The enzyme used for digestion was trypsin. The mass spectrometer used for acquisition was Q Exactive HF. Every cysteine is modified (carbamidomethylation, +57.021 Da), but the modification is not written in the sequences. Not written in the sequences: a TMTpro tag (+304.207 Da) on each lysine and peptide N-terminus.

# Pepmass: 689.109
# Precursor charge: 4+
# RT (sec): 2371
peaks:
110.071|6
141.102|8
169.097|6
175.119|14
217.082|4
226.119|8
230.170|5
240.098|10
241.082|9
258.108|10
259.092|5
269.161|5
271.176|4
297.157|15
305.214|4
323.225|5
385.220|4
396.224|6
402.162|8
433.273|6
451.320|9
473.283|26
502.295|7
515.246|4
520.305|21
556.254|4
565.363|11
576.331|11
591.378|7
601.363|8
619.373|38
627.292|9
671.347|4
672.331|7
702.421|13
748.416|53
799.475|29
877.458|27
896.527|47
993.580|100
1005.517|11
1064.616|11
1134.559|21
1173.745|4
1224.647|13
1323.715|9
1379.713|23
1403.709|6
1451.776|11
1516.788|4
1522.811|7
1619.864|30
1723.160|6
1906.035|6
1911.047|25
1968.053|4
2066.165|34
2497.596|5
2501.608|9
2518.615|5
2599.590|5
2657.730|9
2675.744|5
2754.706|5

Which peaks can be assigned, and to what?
[(451.320, "y1"), (565.363, "y2"), (702.421, "y3"), (799.475, "y4"), (896.527, "y5"), (993.580, "y6"), (1064.616, "y7"), (1224.647, "y8"), (1323.715, "y9"), (1451.776, "y11"), (1522.811, "y12"), (1619.864, "y13"), (433.273, "b2"), (520.305, "b3"), (619.373, "b4"), (748.416, "b5"), (877.458, "b6"), (1005.517, "b7"), (1134.559, "b8"), (502.295, "b3-H2O"), (601.363, "b4-H2O"), (591.378, "a4"), (141.102, "int PA-CO"), (169.097, "int PA"), (226.119, "int PAG"), (240.098, "int EQ-H2O"), (241.082, "int EE-H2O"), (258.108, "int EQ"), (259.092, "int EE"), (297.157, "int PAGA"), (396.224, "int PAGAV"), (556.254, "int PAGAVC"), (110.071, "immonium H"), (305.214, "cleaved tag")]

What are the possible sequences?
GASVEEQEPAGAVCAPPPHNK (0.99)

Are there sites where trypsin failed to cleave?
There are none.

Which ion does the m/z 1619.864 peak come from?
What appears at m/z 1619.864 is y13, namely the last 13 residues (PAGAVCAPPPHNK), charge 1+.

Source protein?
Active breakpoint cluster region-related protein (Abr, A0A8I6A3Q6), residues 91 to 111.

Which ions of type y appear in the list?
y1, y2, y3, y4, y5, y6, y7, y8, y9, y11, y12 and y13.